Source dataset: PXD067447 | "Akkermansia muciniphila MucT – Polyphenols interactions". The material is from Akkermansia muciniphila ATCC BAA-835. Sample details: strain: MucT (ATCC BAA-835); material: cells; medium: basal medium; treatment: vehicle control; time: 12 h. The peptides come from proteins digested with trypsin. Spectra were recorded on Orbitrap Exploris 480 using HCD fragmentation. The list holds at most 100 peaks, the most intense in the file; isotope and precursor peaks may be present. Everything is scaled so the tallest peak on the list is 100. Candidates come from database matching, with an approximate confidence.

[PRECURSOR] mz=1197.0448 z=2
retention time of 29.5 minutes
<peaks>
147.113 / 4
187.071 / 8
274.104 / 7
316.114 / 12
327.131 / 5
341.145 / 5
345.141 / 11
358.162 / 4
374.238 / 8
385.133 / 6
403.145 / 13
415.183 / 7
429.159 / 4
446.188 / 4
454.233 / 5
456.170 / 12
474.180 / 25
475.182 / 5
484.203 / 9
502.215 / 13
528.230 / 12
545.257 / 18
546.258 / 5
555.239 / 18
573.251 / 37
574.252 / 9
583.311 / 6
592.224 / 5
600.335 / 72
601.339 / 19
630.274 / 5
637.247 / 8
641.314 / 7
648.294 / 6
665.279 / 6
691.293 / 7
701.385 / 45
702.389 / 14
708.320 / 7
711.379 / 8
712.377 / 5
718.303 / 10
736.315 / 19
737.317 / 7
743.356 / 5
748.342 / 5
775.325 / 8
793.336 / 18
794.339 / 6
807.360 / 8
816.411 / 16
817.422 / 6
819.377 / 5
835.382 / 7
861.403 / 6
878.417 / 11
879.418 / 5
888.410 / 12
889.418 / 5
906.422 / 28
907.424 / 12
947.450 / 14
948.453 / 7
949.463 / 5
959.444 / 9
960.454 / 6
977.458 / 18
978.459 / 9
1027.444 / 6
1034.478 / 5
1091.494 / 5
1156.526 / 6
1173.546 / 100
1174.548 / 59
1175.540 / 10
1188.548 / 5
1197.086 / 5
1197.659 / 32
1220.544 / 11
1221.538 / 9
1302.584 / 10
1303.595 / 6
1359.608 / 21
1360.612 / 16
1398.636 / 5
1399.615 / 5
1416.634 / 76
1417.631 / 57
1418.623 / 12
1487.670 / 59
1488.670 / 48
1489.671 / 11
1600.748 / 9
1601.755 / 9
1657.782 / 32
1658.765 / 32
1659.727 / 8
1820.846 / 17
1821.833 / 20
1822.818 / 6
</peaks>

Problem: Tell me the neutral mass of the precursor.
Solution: 2392.075 Da = 2 × (m/z − 1.00728).

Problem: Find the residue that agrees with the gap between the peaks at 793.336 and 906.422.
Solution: The observed gap, 113.086, agrees with the residue mass of leucine or isoleucine (L/I), 113.084.

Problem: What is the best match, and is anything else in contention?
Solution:
1) ASGEEVYGLAGGEPEMDTPENIK (prob. 99%)

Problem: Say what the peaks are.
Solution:
  147.113 y1
  374.238 y3
  600.335 y5
  701.385 y6
  816.411 y7
  947.450 y8
  1173.546 y10
  1302.584 y11
  1359.608 y12
  1416.634 y13
  1487.670 y14
  1600.748 y15
  1657.782 y16
  1820.846 y17
  345.141 b4
  474.180 b5
  573.251 b6
  736.315 b7
  793.336 b8
  906.422 b9
  977.458 b10
  1034.478 b11
  1091.494 b12
  1220.544 b13
  583.311 y5-NH3
  1156.526 y10-NH3
  1399.615 y13-NH3
  327.131 b4-H2O
  456.170 b5-H2O
  555.239 b6-H2O
  718.303 b7-H2O
  775.325 b8-H2O
  888.410 b9-H2O
  959.444 b10-H2O
  446.188 a5
  545.257 a6
  708.320 a7
  949.463 a10
  187.071 internal GE
  274.104 internal SGE
  316.114 internal GEE
  341.145 internal PEN
  358.162 internal EEV
  403.145 internal SGEE
  415.183 internal GEEV
  454.233 internal PENI
  475.182 b5 M+1
  546.258 a6 M+1
  574.252 b6 M+1
  601.339 y5 M+1
  702.389 y6 M+1
  737.317 b7 M+1
  794.339 b8 M+1
  817.422 y7 M+1
  889.418 b9-H2O M+1
  907.424 b9 M+1
  948.453 y8 M+1
  960.454 b10-H2O M+1
  978.459 b10 M+1
  1174.548 y10 M+1
  1221.538 b13 M+1
  1303.595 y11 M+1
  1360.612 y12 M+1
  1417.631 y13 M+1
  1418.623 y13 M+2
  1488.670 y14 M+1
  1489.671 y14 M+2
  1601.755 y15 M+1

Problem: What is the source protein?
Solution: Aminotransferase (Amuc_1589, B2ULM2), residues 28 to 50.

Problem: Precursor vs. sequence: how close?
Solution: Calculated m/z 1197.0443 implies an error of +0.4 ppm.

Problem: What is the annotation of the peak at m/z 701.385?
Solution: Assignment for m/z 701.385: y6, i.e. the last 6 residues (TPENIK), charge 1+.

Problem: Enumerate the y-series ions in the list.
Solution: y1, y3, y5, y6, y7, y8, y10, y11, y12, y13, y14, y15, y16 and y17.